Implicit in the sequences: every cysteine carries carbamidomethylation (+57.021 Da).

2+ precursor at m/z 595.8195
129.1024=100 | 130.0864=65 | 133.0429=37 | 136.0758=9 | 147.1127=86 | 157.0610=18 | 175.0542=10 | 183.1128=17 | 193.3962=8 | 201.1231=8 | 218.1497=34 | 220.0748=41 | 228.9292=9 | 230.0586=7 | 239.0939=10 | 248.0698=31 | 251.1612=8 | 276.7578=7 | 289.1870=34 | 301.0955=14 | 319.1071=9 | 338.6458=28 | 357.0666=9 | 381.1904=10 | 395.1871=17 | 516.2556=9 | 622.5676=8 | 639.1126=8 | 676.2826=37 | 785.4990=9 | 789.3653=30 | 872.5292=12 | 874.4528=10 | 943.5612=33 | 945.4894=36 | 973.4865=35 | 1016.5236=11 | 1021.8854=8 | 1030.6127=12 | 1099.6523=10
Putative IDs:
  CSASNRIIAAK, probability 0.99
Precursor error: +0.6 ppm
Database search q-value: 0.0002
Order not fixed by the main ion series: C1-S2, N5-R6
Fragment assignments: 147.11 [y1]; 218.15 [y2]; 289.19 [y3]; 785.50 [y7]; 872.53 [y8]; 943.56 [y9]; 248.07 [b2]; 319.11 [b3]; 676.28 [b6]; 338.65 [b6^2+]; 789.37 [b7]; 395.19 [b7^2+]; 973.49 [b9]; 129.10 [y1-H2O]; 130.09 [y1-NH3]; 201.12 [y2-NH3]; 230.06 [b2-H2O]; 301.10 [b3-H2O]; 133.04 [a1]; 220.07 [a2]; 945.49 [a9]

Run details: The sample material stems from Mus musculus. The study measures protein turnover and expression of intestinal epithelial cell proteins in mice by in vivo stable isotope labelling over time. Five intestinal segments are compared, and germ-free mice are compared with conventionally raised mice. The sample: fraction: SAX fraction pH 11. Peptides were produced with trypsin as the protease. Fragmentation by HCD.